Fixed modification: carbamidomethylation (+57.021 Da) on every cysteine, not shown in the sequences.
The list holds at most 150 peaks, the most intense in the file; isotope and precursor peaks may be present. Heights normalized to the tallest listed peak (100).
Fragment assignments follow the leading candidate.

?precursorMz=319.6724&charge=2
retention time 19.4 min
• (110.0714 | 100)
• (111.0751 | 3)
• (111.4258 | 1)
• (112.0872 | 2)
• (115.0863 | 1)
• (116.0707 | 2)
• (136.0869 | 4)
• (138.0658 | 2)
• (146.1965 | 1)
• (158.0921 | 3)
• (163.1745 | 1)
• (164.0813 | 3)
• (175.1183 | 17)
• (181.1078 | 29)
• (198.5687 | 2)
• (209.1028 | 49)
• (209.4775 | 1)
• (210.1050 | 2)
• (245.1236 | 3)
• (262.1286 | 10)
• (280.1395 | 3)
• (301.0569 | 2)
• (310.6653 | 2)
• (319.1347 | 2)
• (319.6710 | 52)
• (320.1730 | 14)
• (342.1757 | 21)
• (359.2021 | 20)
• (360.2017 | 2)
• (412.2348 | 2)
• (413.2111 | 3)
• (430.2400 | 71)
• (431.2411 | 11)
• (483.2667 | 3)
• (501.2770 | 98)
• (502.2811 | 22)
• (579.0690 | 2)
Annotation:
* 175.1183 = y1 +R
* 359.2021 = y3 +PS
* 430.2400 = y4 +A
* 501.2770 = y5 +A
* 209.1028 = b2 +HA
* 280.1395 = b3 +A
* 158.0921 = y1-NH3
* 245.1236 = y2-NH3
* 342.1757 = y3-NH3
* 413.2111 = y4-NH3
* 483.2667 = y5-H2O
* 262.1286 = b3-H2O
* 181.1078 = a2
* 310.6653 = p-H2O 2+
* 319.6710 = p 2+
* 110.0714 = imm H
* 112.0872 = imm R-NH3
* 111.0751 = imm H 13C
* 210.1050 = b2 13C
* 320.1730 = p 2+ 13C
* 360.2017 = y3 13C
* 431.2411 = y4 13C
* 502.2811 = y5 13C
Proposed peptides:
1. HAAPSR (confidence 0.95)
Molecular formula: C26H43N11O8; Monoisotopic mass: 637.3296 Da; Intensity explained: 96%; Bonds covered: 4 of 5; Measured neutral mass: 637.330 Da

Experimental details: Organism of origin: Homo sapiens. The fragments were produced by HCD.